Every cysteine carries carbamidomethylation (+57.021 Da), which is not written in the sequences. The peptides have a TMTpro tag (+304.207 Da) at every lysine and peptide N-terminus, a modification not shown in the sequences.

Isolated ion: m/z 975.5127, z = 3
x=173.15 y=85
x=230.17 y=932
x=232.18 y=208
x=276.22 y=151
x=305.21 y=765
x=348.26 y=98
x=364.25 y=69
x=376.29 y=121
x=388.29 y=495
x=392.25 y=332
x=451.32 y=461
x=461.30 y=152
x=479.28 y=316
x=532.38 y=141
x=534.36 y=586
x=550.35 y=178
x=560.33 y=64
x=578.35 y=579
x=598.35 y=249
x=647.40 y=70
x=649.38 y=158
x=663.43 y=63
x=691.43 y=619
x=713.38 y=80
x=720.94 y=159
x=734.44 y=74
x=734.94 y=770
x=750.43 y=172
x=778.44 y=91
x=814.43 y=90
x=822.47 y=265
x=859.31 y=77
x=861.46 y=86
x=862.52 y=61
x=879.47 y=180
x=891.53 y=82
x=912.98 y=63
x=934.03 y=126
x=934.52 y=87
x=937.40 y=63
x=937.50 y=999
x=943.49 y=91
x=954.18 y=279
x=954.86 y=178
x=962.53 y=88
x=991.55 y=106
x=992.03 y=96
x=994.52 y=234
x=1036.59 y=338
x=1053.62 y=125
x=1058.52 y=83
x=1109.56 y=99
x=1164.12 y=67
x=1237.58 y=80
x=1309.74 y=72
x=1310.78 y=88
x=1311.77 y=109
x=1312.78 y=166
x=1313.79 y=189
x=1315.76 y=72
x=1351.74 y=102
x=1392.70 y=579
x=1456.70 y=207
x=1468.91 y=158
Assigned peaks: 451.32 y1 +K, 598.35 y2 +M(ox), 713.38 y3 +D, 814.43 y4 +T, 994.52 y11^2+, 392.25 b1 +S, 479.28 b2 +S, 578.35 b3 +V, 691.43 b4 +L, 822.47 b5 +M, 937.50 b6 +D, 734.94 b8^2+ +VK, 534.36 y2-CH4SO, 649.38 y3-CH4SO, 750.43 y4-CH4SO, 879.47 y5-CH4SO, 560.33 b3-H2O, 364.25 a1, 550.35 a3, 663.43 a4, 954.18 p-CH4SO^3+, 532.38 VK internal, 647.40 DVK internal, 778.44 MDVK internal, 305.21 whole tag
Peptide matches:
1. SSVLMDVKPWDDETDM(ox)K 99%
Modified residues: oxidation on M16
Precursor error: +1.2 ppm
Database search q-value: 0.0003
Stretches of unproven order: V7-K8, P9-E13

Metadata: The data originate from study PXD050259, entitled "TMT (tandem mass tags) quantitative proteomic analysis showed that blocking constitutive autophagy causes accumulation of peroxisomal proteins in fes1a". The sample was sourced from Arabidopsis thaliana. The sample: material: seedlings; medium: MS solid medium. The peptides come from proteins digested with trypsin. Acquisition details: instrument Q Exactive HF, fragmentation HCD.